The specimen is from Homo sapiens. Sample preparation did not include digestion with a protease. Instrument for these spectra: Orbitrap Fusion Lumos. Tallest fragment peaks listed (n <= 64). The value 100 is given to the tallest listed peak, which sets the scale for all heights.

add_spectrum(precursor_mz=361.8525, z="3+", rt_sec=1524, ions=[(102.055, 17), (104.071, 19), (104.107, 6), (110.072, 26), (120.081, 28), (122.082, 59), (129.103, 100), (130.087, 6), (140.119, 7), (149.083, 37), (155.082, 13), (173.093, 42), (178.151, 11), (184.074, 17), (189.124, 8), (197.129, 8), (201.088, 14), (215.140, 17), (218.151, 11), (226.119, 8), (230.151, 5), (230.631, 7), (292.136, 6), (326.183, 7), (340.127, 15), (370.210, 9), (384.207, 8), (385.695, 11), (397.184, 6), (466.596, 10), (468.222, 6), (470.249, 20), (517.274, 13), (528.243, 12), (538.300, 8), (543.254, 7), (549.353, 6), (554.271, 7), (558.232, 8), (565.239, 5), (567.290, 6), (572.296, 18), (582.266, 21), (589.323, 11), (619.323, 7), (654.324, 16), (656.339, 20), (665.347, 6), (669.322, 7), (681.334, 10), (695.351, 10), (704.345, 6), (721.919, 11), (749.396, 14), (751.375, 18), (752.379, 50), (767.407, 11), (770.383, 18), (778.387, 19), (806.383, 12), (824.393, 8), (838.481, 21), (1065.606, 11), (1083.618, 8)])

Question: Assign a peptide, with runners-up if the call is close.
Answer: AEINKSDHVA
Probability: 99%
Other contenders: none

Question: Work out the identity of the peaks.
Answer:
173.09,a2+
110.07,imm. H
656.34,y6+
770.38,y7+
102.06,imm. E
340.13,int(SDH)
201.09,b2+
528.24,y5+
385.70,y7++
189.12,y2+
538.30,b5-H2O+
326.18,y3+
468.22,int(KSDH)

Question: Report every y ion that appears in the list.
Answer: y2, y3, y5, y6 and y7.

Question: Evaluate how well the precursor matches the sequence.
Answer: theoretical_mz=361.8525; error=0.0 ppm.

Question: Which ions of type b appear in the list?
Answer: b2.

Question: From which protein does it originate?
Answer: Sacsin (SACS, Q9NZJ4), residues 2171 to 2180.